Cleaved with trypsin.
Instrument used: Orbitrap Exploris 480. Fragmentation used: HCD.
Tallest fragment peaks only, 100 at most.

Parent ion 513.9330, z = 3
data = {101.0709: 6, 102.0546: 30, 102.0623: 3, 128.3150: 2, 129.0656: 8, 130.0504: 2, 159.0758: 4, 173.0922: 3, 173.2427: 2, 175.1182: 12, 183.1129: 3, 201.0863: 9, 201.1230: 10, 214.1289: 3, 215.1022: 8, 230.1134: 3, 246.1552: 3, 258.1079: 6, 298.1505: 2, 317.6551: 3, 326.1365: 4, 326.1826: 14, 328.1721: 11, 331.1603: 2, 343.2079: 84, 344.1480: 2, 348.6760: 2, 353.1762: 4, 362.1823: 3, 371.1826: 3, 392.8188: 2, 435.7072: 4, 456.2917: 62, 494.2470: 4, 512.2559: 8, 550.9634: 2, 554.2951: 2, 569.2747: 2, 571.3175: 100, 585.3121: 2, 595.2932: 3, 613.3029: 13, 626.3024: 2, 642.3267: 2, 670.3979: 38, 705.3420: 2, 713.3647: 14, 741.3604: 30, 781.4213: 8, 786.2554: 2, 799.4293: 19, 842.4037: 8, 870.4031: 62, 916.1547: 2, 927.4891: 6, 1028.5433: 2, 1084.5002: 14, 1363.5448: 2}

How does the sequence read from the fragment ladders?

At charge 3+, a precursor m/z of 513.9330 gives a neutral mass of 1538.777 Da.

y series, read from the C-terminus, beginning at water plus a proton (19.018):
y1 175.1182: +156.1004 = R
y2 246.1552: +71.0370 = A
y3 343.2079: +97.0527 = P
y4 456.2917: +113.0838 = L/I
y5 571.3175: +115.0258 = D
y7 799.4293: +228.1118 = tentatively D + L/I, or E + V, or M + P, order unknown
y ion 927.4891: +128.0598 = tentatively Q, or A + G, order unknown
y ion 1028.5433: +101.0542 = T
Mass difference, last y ion to MH+: 511.24 = a gap (residues unknown)

b series, reading in from the N-terminus, initial value a proton (1.007):
b2 214.1289: +213.1216 = tentatively G + R, or N + V, order unknown
b3 328.1721: +114.0432 = N
b5 512.2559: +184.0838 = tentatively P + S, order unknown
b6 613.3029: +101.0470 = T
b ion 741.3604: +128.0575 = tentatively Q, or A + G, order unknown
b ion 870.4031: +129.0427 = E
b ion 1084.5002: +214.0971 = tentatively D + V, order unknown

Between the cleavages of b 870.4031 and y 571.3175, by the precursor mass: 99.07 = V

Putting the steps together: {213.1216}N{184.0838}T{128.0575}EVDLPAR. This is not a full sequence. Any L could be I.

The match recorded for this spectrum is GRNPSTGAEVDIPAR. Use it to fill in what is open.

- GR: calculated 213.123, observed 213.1216
- PS: calculated 184.085, observed 184.0838
- GA: calculated 128.059, observed 128.0575
Peptide mass: 1538.780 Da (calculated).

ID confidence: 99%
Peak annotations:
175.1182,y1
246.1552,y2
343.2079,y3
456.2917,y4
571.3175,y5
799.4293,y7
927.4891,y9
1028.5433,y10
214.1289,b2
328.1721,b3
512.2559,b5
613.3029,b6
741.3604,b8
371.1826,b8++
870.4031,b9
435.7072,b9++
1084.5002,b11
326.1826,y3-NH3
554.2951,y5-NH3
781.4213,y7-H2O
494.2470,b5-H2O
595.2932,b6-H2O
298.1505,b6-H2O++
362.1823,b8-H2O++
585.3121,a6
713.3647,a8
842.4037,a9
101.0709,internal GA-CO
129.0656,internal GA
159.0758,internal TG
173.0922,internal AE-CO
201.0863,internal AE
215.1022,internal VD
230.1134,internal TGA
258.1079,internal GAE
102.0546,imm E